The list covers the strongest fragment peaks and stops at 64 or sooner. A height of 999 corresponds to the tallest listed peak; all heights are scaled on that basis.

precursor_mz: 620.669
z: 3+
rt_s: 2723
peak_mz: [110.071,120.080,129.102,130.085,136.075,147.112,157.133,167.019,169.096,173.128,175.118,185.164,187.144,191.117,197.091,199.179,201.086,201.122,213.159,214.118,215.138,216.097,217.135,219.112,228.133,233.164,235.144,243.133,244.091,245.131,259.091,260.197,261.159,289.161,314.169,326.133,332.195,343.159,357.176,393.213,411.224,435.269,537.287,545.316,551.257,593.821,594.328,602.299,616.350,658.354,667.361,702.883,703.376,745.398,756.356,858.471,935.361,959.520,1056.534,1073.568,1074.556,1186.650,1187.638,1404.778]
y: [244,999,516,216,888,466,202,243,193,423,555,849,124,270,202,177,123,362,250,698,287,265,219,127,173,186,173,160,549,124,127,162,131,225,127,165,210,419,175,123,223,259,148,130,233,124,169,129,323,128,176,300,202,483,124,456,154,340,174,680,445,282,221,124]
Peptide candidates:
1. VNEIAFINTLEAQNKR, very strong
Modifications: none
Molecular formula: C81H134N24O26
Intensity explained: 41%
Protein: S phase cyclin A-associated protein in the endoplasmic reticulum (SCAPER, Q9BY12)
Protein positions: 623-638
Matched peaks: 120.080 is immonium F, 214.118 is b2, 1073.568 is y9, 175.118 is y1, 745.398 is y6, 858.471 is y7, 343.159 is b3, 959.520 is y8, 616.350 is y5, 702.883 is y12++, 1186.650 is y10, 332.195 is internal IAF, 197.091 is b2-NH3, 667.361 is y11++, 357.176 is internal NEI, 1056.534 is y9-NH3, 594.328 is y10++ 13C, 326.133 is b3-NH3, 537.287 is y9++, 545.316 is y4, 658.354 is y11-H2O++, 314.169 is internal EIA, 593.821 is y10++

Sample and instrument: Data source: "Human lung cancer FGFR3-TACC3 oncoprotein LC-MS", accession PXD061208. Sample from Homo sapiens. The study looks for interaction partners that may mediate oncogenesis driven by the FGFR3-TACC3 fusion in lung cancer. FLAG immunoprecipitates from A549 cells expressing FGFR3 or one of two FGFR3-TACC3 fusion variants (FTS, FTL) were analysed by label-free quantitative proteomics. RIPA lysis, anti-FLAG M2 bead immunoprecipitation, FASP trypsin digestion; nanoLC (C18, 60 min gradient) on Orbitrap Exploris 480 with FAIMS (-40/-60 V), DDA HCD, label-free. Enzyme used for proteolysis: trypsin. Data were collected with HCD fragmentation on Orbitrap Exploris 480.